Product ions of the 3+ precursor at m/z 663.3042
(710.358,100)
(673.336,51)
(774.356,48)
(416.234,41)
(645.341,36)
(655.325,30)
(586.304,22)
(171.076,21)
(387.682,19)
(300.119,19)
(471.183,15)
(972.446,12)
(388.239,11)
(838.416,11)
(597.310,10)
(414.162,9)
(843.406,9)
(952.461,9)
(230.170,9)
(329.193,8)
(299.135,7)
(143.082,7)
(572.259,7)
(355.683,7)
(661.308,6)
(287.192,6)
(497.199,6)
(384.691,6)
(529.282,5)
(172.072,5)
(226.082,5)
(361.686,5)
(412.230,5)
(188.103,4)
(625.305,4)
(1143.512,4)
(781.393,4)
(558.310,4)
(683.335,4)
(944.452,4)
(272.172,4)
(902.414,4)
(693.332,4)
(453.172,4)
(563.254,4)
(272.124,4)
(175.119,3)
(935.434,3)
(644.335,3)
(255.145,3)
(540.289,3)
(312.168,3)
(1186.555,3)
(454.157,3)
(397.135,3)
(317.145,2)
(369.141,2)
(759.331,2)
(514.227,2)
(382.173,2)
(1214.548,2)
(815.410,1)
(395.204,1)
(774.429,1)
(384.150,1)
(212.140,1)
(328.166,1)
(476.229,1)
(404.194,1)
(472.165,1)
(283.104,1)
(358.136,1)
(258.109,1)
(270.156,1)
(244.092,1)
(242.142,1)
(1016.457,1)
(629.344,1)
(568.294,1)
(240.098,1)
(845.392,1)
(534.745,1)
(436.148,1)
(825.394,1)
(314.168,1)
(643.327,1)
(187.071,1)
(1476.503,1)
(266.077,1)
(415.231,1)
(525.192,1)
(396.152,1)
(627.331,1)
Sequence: [TMT6plex]-GEP[Oxidation]GSP[Oxidation]GENGAP[Oxidation]GQM[Oxidation]GPR
Assignment confidence: moderate
Also possible: none
Peak labels:
| m/z | ion |
|---|---|
| 143.082 | internal P[Oxidation]G-CO |
| 171.076 | internal P[Oxidation]G |
| 172.072 | internal NG |
| 175.119 | y1 |
| 187.071 | internal GE |
| 226.082 | internal EN-H2O |
| 230.170 | tag ion |
| 240.098 | internal P[Oxidation]GS-H2O |
| 244.092 | internal EN |
| 255.145 | y2-NH3 |
| 258.109 | internal P[Oxidation]GS |
| 272.172 | y2 |
| 287.192 | b1 |
| 299.135 | internal P[Oxidation]GQ |
| 300.119 | internal EP[Oxidation]G |
| 312.168 | y3-NH3 |
| 329.193 | y3 |
| 355.683 | y7-CH4SO 2+ |
| 358.136 | internal GENG |
| 387.682 | y7 2+ |
| 388.239 | a2 |
| 412.230 | y4-CH4SO |
| 414.162 | internal P[Oxidation]GEN |
| 416.234 | b2 |
| 471.183 | internal P[Oxidation]GENG |
| 476.229 | y4 |
| 529.282 | b3 |
| 540.289 | y5-CH4SO |
| 558.310 | a4 |
| 568.294 | b4-H2O |
| 586.304 | b4 |
| 597.310 | y6-CH4SO |
| 645.341 | a5 |
| 655.325 | b5-H2O |
| 661.308 | y6 |
| 673.336 | b5 |
| 710.358 | y7-CH4SO |
| 774.356 | y7 |
| 781.393 | y8-CH4SO |
| 815.410 | a7 |
| 825.394 | b7-H2O |
| 838.416 | y9-CH4SO |
| 843.406 | b7 |
| 845.392 | y8 |
| 902.414 | y9 |
| 944.452 | a8 |
| 952.461 | y10-CH4SO |
| 972.446 | b8 |
| 1016.457 | y10 |
| 1143.512 | b10 |
| 1186.555 | a11 |
| 1214.548 | b11 |

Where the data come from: The sample was obtained from Homo sapiens. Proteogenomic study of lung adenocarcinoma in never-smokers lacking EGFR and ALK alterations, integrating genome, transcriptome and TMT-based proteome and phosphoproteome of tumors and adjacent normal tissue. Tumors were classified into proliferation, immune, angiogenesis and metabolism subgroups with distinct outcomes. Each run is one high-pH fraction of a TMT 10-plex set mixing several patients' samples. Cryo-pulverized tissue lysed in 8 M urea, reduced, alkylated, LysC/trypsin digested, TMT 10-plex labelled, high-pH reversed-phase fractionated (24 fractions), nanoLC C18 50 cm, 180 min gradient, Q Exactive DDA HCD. Sample conditions: material: lung tissue; clinical group: never-smoker lung adenocarcinoma without EGFR or ALK alteration; extract: tryptic peptides, high-pH reversed-phase fraction, global proteome; fraction: 1. Digested with trypsin. Setup: Q Exactive, HCD.